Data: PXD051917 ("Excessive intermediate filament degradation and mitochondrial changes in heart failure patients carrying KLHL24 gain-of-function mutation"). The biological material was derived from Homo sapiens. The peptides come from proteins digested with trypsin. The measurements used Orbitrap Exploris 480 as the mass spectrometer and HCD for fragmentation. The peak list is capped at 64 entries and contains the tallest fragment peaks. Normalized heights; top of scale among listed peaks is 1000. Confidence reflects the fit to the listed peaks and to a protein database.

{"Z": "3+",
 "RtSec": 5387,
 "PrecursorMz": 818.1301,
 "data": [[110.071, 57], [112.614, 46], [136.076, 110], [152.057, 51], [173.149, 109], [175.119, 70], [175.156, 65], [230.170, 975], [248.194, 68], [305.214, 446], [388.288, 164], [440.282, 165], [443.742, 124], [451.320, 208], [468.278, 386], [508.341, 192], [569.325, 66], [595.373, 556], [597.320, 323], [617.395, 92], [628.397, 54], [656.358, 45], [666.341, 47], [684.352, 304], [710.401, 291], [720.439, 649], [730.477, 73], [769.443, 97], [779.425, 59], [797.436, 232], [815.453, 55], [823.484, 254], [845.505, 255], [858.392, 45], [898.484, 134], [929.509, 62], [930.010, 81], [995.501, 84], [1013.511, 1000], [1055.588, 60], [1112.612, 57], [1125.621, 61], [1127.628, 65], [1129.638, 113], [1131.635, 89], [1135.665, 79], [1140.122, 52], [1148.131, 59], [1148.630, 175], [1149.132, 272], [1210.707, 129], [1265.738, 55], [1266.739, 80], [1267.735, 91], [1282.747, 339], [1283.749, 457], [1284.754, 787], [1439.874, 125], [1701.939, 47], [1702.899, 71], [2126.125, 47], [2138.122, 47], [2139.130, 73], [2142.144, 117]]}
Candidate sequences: {"[TMTpro]-YESLTDPSK[TMTpro]LDSGK[TMTpro]": 0.99}
Formula: C90[13C]21H181N19[15N]6O35 | Error: +0.3 ppm | Explained intensity: 55% | Bonds covered: 12 of 13 | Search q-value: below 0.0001
Peak assignments:
b6 1013.511
y8^2 720.439
y3 595.373
intact tag 305.214
b1 468.278
b2 597.320
b3 684.352
y4 710.401
int PSK[TMTpro]LD 845.505
y5 823.484
b4 797.436
y1 451.320
y2 508.341
a1 440.282
b5 898.484
y8 1439.874
immonium Y 136.076
y9-NH3^2 769.443
int PSK[TMTpro] 617.395
b6-H2O 995.501
b11^2 isotope 930.010
int PSK[TMTpro]L 730.477
a2 569.325
b11^2 929.509
b4-H2O 779.425
b9^2 815.453
y6^2 628.397
b3-H2O 666.341
a3 656.358